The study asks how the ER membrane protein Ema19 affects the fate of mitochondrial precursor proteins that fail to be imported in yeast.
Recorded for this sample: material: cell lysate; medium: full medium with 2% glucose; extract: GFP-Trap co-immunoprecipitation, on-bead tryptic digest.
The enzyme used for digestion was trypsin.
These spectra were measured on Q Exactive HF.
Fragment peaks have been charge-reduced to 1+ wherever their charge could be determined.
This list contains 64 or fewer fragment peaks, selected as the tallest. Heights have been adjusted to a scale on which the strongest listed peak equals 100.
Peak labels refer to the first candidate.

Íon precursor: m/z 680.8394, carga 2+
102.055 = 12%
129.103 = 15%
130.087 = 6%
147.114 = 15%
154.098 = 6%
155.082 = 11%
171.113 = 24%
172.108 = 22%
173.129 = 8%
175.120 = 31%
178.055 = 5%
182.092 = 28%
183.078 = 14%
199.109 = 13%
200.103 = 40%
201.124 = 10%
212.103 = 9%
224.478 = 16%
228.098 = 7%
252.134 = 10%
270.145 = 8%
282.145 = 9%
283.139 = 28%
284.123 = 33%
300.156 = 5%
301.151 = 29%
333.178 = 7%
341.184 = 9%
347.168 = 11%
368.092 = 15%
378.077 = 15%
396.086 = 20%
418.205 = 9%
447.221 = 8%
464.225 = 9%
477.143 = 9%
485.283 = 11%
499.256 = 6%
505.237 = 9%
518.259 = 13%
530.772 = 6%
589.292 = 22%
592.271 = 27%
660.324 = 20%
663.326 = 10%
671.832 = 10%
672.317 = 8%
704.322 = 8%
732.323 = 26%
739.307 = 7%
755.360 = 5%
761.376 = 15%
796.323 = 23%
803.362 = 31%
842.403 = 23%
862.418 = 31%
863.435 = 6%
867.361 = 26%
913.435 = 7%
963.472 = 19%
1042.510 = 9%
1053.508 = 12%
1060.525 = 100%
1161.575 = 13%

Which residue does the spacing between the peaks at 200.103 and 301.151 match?
Spacing 101.048 -> threonine (T), residue mass 101.048.

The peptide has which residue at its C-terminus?
K, that is, lysine.

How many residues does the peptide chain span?
14 residues in total.

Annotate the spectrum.
102.055 is imm. E | 129.103 is y1-H2O | 130.087 is y1-NH3 | 147.114 is y1 | 171.113 is internal-TP-CO | 172.108 is a2 | 182.092 is b2-H2O | 183.078 is b2-NH3 | 199.109 is internal-TP | 200.103 is b2 | 252.134 is internal-ATP-H2O | 270.145 is internal-ATP | 282.145 is internal-TPT-H2O | 283.139 is b3-H2O | 284.123 is b3-NH3 | 300.156 is internal-TPT | 301.151 is b3 | 333.178 is y3 | 447.221 is y4 | 499.256 is b5 | 518.259 is y5 | 530.772 is y11++ | 589.292 is y6 | 660.324 is y7 | 671.832 is parent-H2O++ | 672.317 is parent-NH3++ | 755.360 is b8-NH3 | 761.376 is y8 | 862.418 is y9 | 963.472 is y10 | 1042.510 is y11-H2O | 1060.525 is y11 | 1161.575 is y12

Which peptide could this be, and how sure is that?
QATPTTTAAANGEK
Confidence in the match: confident, 99%
Close rivals: none in contention